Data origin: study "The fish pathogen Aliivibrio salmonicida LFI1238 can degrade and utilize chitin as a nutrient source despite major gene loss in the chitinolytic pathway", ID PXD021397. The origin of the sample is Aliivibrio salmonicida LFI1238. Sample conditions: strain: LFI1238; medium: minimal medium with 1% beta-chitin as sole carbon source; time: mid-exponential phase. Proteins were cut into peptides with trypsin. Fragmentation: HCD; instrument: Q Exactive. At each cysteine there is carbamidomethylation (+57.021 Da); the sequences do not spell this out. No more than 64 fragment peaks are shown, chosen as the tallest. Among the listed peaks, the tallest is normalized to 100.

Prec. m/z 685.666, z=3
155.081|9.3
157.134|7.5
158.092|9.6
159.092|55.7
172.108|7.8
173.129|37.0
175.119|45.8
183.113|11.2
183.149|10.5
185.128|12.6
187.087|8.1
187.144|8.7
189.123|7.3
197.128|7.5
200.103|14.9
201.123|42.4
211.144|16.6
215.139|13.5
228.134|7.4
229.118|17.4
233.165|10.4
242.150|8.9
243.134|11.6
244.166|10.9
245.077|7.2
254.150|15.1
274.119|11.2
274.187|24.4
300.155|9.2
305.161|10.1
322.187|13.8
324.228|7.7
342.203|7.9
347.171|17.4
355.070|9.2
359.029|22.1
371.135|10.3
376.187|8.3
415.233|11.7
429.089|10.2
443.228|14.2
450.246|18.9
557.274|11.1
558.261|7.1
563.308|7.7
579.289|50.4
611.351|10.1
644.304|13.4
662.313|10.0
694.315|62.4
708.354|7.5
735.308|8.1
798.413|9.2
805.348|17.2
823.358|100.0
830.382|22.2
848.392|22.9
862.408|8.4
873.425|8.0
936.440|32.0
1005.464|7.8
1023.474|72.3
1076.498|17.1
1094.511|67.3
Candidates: {"QAFIDSWIASLEDEQFR": 0.99}
Monoisotopic mass: 2053.9745 Da
Bond coverage: 13 of 16
Protein: HTH-type transcriptional regulator LuxT (luxT, B6ERN7)
Measured neutral mass: 2053.976 Da
Stretches of unproven order: Q1-A2, I4-S6
Fragment matches:
155.081|9.3 "none"
157.134|7.5 "int(IA-CO)"
158.092|9.6 "y1-NH3"
159.092|55.7 "immonium W"
172.108|7.8 "a2"
173.129|37.0 "int(SL-CO)"
175.119|45.8 "y1"
183.113|11.2 "int(SL-H2O)"
183.149|10.5 "none"
185.128|12.6 "int(IA)"
187.087|8.1 "none"
187.144|8.7 "none"
189.123|7.3 "none"
197.128|7.5 "none"
200.103|14.9 "b2"
201.123|42.4 "int(SL)"
211.144|16.6 "none"
215.139|13.5 "int(LE-CO)"
228.134|7.4 "none"
229.118|17.4 "int(ID)"
233.165|10.4 "none"
242.150|8.9 "none"
243.134|11.6 "int(LE)"
244.166|10.9 "none"
245.077|7.2 "int(ED)"
254.150|15.1 "none"
274.119|11.2 "int(SW)"
274.187|24.4 "none"
300.155|9.2 "none"
305.161|10.1 "y2-NH3"
322.187|13.8 "y2"
324.228|7.7 "none"
342.203|7.9 "none"
347.171|17.4 "b3"
355.070|9.2 "none"
359.029|22.1 "none"
371.135|10.3 "none"
376.187|8.3 "int(FID)"
415.233|11.7 "none"
429.089|10.2 "none"
443.228|14.2 "b4-NH3"
450.246|18.9 "y3"
557.274|11.1 "b5-H2O"
558.261|7.1 "b5-NH3"
563.308|7.7 "none"
579.289|50.4 "y4"
611.351|10.1 "none"
644.304|13.4 "b6-H2O"
662.313|10.0 "b6"
694.315|62.4 "y5"
708.354|7.5 "none"
735.308|8.1 "none"
798.413|9.2 "none"
805.348|17.2 "y6-H2O"
823.358|100.0 "y6"
830.382|22.2 "b7-H2O"
848.392|22.9 "b7"
862.408|8.4 "none"
873.425|8.0 "none"
936.440|32.0 "y7"
1005.464|7.8 "y8-H2O"
1023.474|72.3 "y8"
1076.498|17.1 "y9-H2O"
1094.511|67.3 "y9"